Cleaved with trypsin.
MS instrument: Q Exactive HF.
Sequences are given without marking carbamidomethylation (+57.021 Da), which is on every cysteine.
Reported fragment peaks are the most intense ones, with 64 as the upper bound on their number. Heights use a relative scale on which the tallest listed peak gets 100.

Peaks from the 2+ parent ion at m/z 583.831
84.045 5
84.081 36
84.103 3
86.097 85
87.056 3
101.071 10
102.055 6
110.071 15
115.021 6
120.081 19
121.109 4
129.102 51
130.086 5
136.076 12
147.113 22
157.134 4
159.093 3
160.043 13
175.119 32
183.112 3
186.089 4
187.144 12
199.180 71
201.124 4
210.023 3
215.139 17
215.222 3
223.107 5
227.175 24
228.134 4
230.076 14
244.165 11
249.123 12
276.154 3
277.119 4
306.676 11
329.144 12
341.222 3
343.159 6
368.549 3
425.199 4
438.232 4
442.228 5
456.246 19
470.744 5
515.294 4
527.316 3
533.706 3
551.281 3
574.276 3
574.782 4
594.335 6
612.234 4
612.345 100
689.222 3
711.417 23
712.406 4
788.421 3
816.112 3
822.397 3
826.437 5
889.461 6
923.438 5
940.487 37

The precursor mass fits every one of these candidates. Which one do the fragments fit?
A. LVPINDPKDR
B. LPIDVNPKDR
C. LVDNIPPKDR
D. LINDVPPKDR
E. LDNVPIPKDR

D, LINDVPPKDR. Per candidate, the matched b and y ions number 2 for A, 2 for B, 5 for C, 11 for D and 4 for E.

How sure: 0.99
Annotation: Imm-K-NH3 84.081 | Imm-L/I 86.097 | Imm-N 87.056 | y(1)+ 175.119 | a(2)+ 199.180 | b(2)+ 227.175 | int. IN 228.134 | int. ND 230.076 | y(5)++ 306.676 | int. NDV 329.144 | b(3)+ 341.222 | int. IND 343.159 | b(4)-H2O+ 438.232 | int. INDV 442.228 | b(4)+ 456.246 | y(8)++ 470.744 | y(4)+ 515.294 | y(5)-H2O+ 594.335 | y(5)+ 612.345 | y(6)+ 711.417 | y(7)+ 826.437 | y(8)+ 940.487